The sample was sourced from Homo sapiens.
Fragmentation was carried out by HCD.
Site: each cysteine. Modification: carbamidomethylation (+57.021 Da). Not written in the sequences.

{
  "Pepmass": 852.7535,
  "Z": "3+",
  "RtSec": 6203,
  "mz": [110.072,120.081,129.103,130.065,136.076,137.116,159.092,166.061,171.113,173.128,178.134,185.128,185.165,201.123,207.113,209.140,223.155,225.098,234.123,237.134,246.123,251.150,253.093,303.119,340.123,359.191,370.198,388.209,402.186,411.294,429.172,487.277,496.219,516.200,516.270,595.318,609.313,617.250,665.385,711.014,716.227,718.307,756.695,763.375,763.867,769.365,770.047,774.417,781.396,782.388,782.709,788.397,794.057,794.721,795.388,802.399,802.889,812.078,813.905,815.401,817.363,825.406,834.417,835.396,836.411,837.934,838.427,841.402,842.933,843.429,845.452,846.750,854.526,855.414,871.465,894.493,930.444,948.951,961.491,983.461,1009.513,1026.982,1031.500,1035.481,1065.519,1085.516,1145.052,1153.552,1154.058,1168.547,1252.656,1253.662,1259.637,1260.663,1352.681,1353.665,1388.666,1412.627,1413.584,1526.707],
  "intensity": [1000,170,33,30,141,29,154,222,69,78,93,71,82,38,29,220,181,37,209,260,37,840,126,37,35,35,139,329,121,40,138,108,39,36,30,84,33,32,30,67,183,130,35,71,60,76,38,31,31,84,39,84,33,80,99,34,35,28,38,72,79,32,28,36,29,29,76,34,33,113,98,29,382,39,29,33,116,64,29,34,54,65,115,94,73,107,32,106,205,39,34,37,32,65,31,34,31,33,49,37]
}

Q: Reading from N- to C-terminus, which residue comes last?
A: Residue: serine (S).

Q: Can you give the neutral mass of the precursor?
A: Applying (m/z − 1.00728) × 3 yields 2555.239 Da.

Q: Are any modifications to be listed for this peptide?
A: No.

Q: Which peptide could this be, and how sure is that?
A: {"LHHVSSLAWLDEHTLVTTSHDAS": "99%"}

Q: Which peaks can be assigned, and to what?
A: imm(H) at 110.072; imm(W) at 159.092; int(SL-CO) at 173.128; int(LA) at 185.128; int(SL) at 201.123; int(HV-CO) at 209.140; a2 at 223.155; int(SH) at 225.098; int(HV) at 237.134; b2 at 251.150; int(HD) at 253.093; int(SHD) at 340.123; int(SSLA) at 359.191; b3-H2O at 370.198; b3 at 388.209; y4 at 429.172; b4 at 487.277; y5 at 516.200; b9^2 at 516.270; y6 at 617.250; y7 at 718.307; b13^2 at 763.375; y21^3 at 769.365; b7 at 774.417; b14^2 at 813.905; y8 at 817.363; b8 at 845.452; prec-H2O^3 at 846.750; y9 at 930.444; b17-H2O^2 at 961.491; y10 at 1031.500; y19^2 at 1035.481; y21^2 at 1153.552; y21^2 iso1 at 1154.058; y11 at 1168.547; b11 at 1259.637; b12 at 1388.666; y13 at 1412.627